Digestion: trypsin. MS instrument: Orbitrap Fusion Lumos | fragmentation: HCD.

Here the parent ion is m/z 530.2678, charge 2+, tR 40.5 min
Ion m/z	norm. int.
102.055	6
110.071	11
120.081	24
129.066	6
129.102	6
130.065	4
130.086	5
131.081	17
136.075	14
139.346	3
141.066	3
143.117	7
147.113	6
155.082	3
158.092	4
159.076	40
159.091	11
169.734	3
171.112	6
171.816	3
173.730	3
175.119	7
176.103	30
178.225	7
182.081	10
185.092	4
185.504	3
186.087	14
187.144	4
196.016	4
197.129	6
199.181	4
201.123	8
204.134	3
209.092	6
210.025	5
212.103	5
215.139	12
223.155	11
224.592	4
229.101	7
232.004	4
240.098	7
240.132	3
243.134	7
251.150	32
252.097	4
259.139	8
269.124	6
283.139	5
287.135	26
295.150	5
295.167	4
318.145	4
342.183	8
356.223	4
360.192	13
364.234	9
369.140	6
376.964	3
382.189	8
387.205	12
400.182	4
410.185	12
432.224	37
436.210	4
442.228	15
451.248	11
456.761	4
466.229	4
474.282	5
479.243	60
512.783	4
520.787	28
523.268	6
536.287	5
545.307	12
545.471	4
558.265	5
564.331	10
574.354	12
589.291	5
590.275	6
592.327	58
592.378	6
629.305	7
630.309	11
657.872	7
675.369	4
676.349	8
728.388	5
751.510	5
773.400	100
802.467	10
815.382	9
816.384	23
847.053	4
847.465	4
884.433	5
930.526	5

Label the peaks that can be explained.
182.081 (y1 +Y); 295.167 (y2 +I); 432.224 (y3 +H); 545.307 (y4 +I); 676.349 (y5 +M); 773.400 (y6 +P); 387.205 (y6++); 159.076 (b2 +TG); 287.135 (b3 +Q); 884.433 (y7-NH3); 141.066 (b2-H2O); 269.124 (b3-H2O); 131.081 (a2); 259.139 (a3); 283.139 (internal GQP); 342.183 (internal PMI); 364.234 (internal IHI); 382.189 (internal MIH); 479.243 (internal PMIH); 592.327 (internal PMIHI); 110.071 (immonium H); 136.075 (immonium Y)

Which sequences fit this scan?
{"TGQPMIHIY": 0.99}

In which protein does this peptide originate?
RNA-binding protein EWS (EWSR1, Q01844), residues 393 to 401.